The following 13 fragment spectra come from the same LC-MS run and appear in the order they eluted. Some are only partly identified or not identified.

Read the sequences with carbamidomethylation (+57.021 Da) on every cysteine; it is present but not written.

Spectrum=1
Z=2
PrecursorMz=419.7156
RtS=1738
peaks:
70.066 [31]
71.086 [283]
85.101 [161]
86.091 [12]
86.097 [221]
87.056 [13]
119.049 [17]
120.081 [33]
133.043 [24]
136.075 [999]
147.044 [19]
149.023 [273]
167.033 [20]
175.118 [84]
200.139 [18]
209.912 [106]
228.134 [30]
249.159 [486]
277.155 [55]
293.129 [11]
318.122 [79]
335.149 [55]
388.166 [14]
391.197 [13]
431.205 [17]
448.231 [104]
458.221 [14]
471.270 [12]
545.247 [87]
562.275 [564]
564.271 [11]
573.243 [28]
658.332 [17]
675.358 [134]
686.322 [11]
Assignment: unassigned
Neutral mass: 837.417 Da

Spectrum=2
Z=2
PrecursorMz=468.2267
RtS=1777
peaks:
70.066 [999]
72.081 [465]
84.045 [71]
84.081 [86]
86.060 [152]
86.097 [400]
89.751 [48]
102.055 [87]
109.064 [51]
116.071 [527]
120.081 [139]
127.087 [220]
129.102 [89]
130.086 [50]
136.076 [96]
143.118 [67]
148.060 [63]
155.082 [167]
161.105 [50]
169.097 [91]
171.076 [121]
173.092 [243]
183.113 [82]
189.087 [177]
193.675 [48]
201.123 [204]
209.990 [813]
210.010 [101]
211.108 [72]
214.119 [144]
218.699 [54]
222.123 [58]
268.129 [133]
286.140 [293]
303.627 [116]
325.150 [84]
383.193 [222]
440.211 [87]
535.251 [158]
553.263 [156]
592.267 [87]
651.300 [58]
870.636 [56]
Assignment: not identified
Neutral mass: 934.439 Da

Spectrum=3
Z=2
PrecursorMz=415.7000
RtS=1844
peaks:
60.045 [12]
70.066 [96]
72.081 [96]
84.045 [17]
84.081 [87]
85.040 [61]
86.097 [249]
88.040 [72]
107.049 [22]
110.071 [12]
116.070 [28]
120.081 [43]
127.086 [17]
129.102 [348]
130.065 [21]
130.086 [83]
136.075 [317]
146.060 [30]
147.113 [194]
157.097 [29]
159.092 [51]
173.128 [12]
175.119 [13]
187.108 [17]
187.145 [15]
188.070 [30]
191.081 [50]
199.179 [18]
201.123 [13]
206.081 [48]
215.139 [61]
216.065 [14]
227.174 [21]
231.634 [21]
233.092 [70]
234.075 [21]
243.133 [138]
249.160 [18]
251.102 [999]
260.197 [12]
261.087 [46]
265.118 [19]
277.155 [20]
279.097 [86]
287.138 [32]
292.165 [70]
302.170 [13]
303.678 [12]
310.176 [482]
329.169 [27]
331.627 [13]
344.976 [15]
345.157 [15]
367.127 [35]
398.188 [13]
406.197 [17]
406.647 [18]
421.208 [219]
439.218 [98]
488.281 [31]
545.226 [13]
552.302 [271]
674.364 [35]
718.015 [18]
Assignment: no reliable match
Neutral mass: 829.385 Da

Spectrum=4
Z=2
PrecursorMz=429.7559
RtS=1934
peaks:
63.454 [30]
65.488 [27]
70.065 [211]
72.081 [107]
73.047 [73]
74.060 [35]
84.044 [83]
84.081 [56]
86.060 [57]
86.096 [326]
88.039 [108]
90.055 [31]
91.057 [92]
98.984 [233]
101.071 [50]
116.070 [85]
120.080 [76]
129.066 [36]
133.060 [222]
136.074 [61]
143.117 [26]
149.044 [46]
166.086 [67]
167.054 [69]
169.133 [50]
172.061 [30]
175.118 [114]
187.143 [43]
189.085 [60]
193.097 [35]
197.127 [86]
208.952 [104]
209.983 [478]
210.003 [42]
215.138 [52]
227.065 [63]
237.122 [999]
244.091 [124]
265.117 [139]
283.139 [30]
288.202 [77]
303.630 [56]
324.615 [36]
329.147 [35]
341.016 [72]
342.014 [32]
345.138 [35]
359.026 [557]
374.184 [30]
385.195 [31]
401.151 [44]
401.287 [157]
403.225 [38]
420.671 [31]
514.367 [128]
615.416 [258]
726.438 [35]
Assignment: LTNEILR
Confidence: 10%
Next best: QESLILR (confidence 10%); QESIIIR (confidence 10%)
Neutral mass: 857.497 Da
Fragment assignments (top candidate):
imm(T) 74.060
imm(E-H2O) 84.044
imm(L/I) 86.096
y1 175.118
a2 187.143
b2-H2O 197.127
b2 215.138
y2 288.202
y3 401.287

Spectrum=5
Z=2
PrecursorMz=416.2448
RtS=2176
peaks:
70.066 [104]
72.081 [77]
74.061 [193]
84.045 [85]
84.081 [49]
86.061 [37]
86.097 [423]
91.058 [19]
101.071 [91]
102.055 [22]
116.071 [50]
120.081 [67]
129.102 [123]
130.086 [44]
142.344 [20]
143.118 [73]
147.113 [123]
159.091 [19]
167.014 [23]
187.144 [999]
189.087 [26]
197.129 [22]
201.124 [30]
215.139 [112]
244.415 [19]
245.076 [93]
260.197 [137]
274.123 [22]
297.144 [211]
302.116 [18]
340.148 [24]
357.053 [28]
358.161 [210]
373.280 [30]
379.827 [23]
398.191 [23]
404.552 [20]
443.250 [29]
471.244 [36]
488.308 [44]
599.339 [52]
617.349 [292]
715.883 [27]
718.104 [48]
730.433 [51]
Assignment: TLEDIIK
Confidence: 98%
Share of listed intensity explained: 74% | Bonds covered: 6 of 6 | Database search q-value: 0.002 | Neutral mass: 830.475 Da | Stretches of unproven order: none
Fragment assignments:
a1 74.061
imm(E-H2O) 84.045
imm(K-NH3) 84.081
imm(L/I) 86.097
imm(E) 102.055
y1-H2O 129.102
y1-NH3 130.086
y1 147.113
a2 187.144
b2-H2O 197.129
b2 215.139
internal-ED 245.076
y2 260.197
internal-LED-H2O 340.148
internal-LED 358.161
y3 373.280
internal-LEDI 471.244
y4 488.308
y5-H2O 599.339
y5 617.349
y6 730.433

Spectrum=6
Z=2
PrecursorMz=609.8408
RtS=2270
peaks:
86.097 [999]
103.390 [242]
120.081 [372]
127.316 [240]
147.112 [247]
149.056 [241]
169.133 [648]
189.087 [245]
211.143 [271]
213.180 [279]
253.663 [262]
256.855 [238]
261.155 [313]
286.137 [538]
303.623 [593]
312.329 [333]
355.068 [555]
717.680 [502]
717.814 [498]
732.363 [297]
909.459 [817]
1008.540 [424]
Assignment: LPVDGSLYINK
Confidence: 80%
Neutral mass: 1217.667 Da
Fragment assignments:
imm(L/I) 86.097
y1 147.112
b2 211.143
y2 261.155
y8 909.459
y9 1008.540

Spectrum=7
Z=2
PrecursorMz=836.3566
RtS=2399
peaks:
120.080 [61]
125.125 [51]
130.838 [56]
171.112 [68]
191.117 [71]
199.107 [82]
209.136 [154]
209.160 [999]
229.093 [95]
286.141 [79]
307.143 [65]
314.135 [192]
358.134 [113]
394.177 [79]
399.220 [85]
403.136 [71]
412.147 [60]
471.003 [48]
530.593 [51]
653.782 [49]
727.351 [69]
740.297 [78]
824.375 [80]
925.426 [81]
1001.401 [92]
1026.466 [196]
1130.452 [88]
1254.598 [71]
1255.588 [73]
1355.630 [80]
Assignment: NNEALENFCDFNGK
Confidence: 90%
Share of listed intensity explained: 17% | Bonds covered: 5 of 13 | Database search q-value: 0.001 | Neutral mass: 1670.699 Da | Stretches of unproven order: A4-L5, N7-F8, C9-K14
Fragment assignments:
imm(F) 120.080
b2 229.093
b3 358.134
b4-NH3 412.147
y6 740.297
y8 1001.401
y9 1130.452

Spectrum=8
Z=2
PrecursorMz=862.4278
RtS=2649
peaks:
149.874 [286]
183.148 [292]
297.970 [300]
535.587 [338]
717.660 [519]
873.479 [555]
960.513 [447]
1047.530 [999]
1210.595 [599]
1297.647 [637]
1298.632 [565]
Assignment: TDPLSYSSPLNSISSR
Confidence: 90%
Share of listed intensity explained: 58% | Bonds covered: 5 of 15 | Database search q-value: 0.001 | Neutral mass: 1722.841 Da | Stretches of unproven order: T1-L4, P9-R16
Fragment assignments:
y8 873.479
y9 960.513
y10 1047.530
y11 1210.595
y12 1297.647

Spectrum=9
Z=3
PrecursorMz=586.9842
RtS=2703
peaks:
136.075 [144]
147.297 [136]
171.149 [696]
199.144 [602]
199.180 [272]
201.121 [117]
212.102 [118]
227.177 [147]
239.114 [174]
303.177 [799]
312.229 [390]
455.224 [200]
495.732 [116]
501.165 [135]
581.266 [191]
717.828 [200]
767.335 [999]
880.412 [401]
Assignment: VVLLPAGTQLGEYDQR
Confidence: 90%
Share of listed intensity explained: 85% | Bonds covered: 6 of 15 | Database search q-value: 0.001 | Neutral mass: 1757.931 Da | Stretches of unproven order: L4-Q9, G11-E12, Y13-D14, Q15-R16
Fragment assignments:
imm(Y) 136.075
a2 171.149
b2 199.144
internal-LL-CO 199.180
internal-LL 227.177
y2 303.177
b3 312.229
internal-PAGTQ 455.224
y8-H2O²⁺ 495.732
y4 581.266
y6 767.335
y7 880.412

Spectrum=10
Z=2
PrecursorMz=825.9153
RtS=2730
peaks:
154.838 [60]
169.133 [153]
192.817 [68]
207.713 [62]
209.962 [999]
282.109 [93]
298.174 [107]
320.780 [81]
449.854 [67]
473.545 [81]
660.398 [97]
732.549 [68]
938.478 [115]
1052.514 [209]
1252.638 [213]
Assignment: DSPVTVNYDITGLEK
Confidence: 90%
Share of listed intensity explained: 34% | Bonds covered: 4 of 14 | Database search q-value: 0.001 | Neutral mass: 1649.816 Da | Stretches of unproven order: D1-V4, T5-V6, Y8-D9, I10-K15
Fragment assignments:
b3-H2O 282.109
internal-PVT 298.174
y6 660.398
y8 938.478
y9 1052.514
y11 1252.638

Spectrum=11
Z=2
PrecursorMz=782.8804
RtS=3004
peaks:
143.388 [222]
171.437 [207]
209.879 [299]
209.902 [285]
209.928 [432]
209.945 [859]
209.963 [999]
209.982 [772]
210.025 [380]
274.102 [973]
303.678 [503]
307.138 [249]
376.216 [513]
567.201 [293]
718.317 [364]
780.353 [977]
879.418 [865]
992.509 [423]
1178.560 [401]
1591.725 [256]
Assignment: no peptide assigned
Neutral mass: 1563.746 Da

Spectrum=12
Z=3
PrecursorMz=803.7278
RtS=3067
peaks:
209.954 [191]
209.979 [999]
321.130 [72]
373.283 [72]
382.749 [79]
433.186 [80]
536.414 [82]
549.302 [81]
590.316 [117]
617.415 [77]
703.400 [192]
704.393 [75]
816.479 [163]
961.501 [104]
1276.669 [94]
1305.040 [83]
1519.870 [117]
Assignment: EVEGFLQNSETETEILTQVDK
Confidence: 60%
Neutral mass: 2408.162 Da
Fragment assignments:
y5 590.316
y6 703.400
y7 816.479
y11 1276.669

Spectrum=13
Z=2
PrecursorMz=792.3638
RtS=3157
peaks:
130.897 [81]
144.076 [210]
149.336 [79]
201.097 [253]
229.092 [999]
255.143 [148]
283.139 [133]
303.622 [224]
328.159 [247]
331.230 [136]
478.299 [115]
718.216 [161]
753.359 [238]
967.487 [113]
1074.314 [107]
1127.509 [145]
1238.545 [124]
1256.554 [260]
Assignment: NNVQEM[Oxidation]VDQYATR
Confidence: 40%
Neutral mass: 1582.713 Da
Fragment assignments:
a2 201.097
b2 229.092
b3 328.159
y6 753.359
y10-H2O 1238.545
y10 1256.554

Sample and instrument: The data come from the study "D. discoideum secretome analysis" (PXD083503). Species sampled: Dictyostelium discoideum. The study asks which proteins starved Dictyostelium discoideum amoebae secrete, to list candidate bacteriolytic effectors acting against Pseudomonas aeruginosa. Secreted proteins from a cell-free supernatant of starved cells were identified by LC-MS/MS in a single run. Cells starved 6 h at 50 million cells/mL in phosphate buffer-sorbitol with CaCl2; supernatant cleared by successive centrifugations and 0.22 µm filtration; proteins identified by ESI-LC-MS/MS on a Q Exactive. Sample details: material: culture supernatant (secretome); treatment: starvation; time: 6 h; medium: phosphate buffer-sorbitol with 100 µM CaCl2. Digestion was done with trypsin. The mass spectrometer used for acquisition was Q Exactive.